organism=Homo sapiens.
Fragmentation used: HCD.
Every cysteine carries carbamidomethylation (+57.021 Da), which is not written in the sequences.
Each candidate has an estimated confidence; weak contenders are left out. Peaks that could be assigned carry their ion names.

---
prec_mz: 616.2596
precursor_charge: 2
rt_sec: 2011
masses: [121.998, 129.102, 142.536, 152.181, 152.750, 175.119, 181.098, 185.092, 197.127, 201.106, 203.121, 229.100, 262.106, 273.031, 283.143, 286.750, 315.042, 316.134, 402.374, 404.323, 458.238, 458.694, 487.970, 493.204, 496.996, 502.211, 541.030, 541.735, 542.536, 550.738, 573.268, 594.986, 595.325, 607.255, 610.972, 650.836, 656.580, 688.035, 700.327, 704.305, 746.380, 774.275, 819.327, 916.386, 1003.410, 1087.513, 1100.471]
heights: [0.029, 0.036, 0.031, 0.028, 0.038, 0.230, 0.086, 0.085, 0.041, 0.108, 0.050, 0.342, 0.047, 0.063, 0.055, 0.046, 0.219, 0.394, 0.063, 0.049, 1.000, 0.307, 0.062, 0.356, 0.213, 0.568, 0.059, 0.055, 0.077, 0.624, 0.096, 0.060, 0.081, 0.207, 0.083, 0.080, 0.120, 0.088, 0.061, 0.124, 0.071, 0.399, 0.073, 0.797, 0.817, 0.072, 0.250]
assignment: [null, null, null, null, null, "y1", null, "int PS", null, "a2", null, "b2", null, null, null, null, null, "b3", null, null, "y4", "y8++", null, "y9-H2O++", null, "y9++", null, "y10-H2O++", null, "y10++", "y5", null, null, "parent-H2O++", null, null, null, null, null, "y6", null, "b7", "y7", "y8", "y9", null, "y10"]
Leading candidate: MPSPDMDPADR
Reliability: very high
Modified residues: none
Chemical formula: C49H78N14O19S2
Calculated monoisotopic mass: 1230.5009 Da
Precursor mass error: +3.0 ppm
Species: Homo sapiens
Observed mass: 1230.505 Da
Order not shown by the fragments: P8-D10